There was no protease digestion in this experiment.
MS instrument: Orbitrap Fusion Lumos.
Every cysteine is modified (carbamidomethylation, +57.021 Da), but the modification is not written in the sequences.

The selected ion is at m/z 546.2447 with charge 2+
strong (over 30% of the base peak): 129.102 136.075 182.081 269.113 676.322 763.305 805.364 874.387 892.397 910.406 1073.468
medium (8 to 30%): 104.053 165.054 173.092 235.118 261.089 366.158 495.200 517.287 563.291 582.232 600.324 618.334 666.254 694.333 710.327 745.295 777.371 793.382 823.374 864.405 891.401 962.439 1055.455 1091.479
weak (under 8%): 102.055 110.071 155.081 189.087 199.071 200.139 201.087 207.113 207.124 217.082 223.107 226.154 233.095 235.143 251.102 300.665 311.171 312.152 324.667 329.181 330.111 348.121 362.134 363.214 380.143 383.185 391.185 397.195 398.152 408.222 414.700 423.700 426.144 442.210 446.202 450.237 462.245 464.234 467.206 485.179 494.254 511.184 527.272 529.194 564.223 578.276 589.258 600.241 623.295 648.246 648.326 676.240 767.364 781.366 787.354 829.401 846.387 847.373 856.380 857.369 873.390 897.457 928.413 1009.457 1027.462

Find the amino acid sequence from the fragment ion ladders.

With a charge of 2+, the precursor at m/z 546.2447 amounts to 1090.475 Da as a neutral molecule.

y series, read from the C-terminus, beginning at water plus a proton (19.018):
y1 182.081: +163.063 = Y
y2 269.113: +87.032 = S
y3 398.152: +129.039 = E
y4 529.194: +131.042 = M
y5 666.254: +137.060 = H
y6 763.305: +97.051 = P
y7 891.401: +128.096 = K
y8 962.439: +71.038 = A
Last y ion to whole peptide (MH+): 129.04 = E

b ions: N-terminus first, starting mass one proton (1.007):
b2 201.087: +200.080 = a gap consistent with A + E
b3 329.181: +128.094 = K
b5 563.291: +234.110 = a gap consistent with A + Y, or F + S, or H + P
b6 694.333: +131.042 = M
b7 823.374: +129.041 = E
b8 910.406: +87.032 = S
From the last b ion to the whole peptide (MH+ - H2O): 163.07 = Y

matched_peptide = EAKPHMESY; calculated_mass = 1090.475 Da.

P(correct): 0.99
Peak labels: y1 at 182.081 | y2 at 269.113 | y3 at 398.152 | y4 at 529.194 | y5 at 666.254 | y6 at 763.305 | y7 at 891.401 | y7(2+) at 446.202 | y8 at 962.439 | b2 at 201.087 | b3 at 329.181 | b5 at 563.291 | b6 at 694.333 | b7 at 823.374 | b8 at 910.406 | y2-H2O at 251.102 | y3-H2O at 380.143 | y4-H2O at 511.184 | y5-H2O at 648.246 | y6-H2O at 745.295 | y7-H2O at 873.390 | b3-H2O at 311.171 | b3-NH3 at 312.152 | b4-H2O at 408.222 | b6-H2O at 676.322 | b7-H2O at 805.364 | b8-H2O at 892.397 | a1 at 102.055 | a2 at 173.092 | p at 1091.479 | int ES-CO at 189.087 | int ES-H2O at 199.071 | int AK at 200.139 | int PH-CO at 207.124 | int ES at 217.082 | int KP at 226.154 | int ME-CO at 233.095 | int PH at 235.118 | int ME at 261.089 | int MES-H2O at 330.111 | int MES at 348.121 | int KPH at 363.214 | int PHM at 366.158 | int HMES at 485.179 | int KPHM at 494.254 | int PHME at 495.200 | int PHMES at 582.232 | immonium M at 104.053 | immonium H at 110.071 | immonium Y at 136.075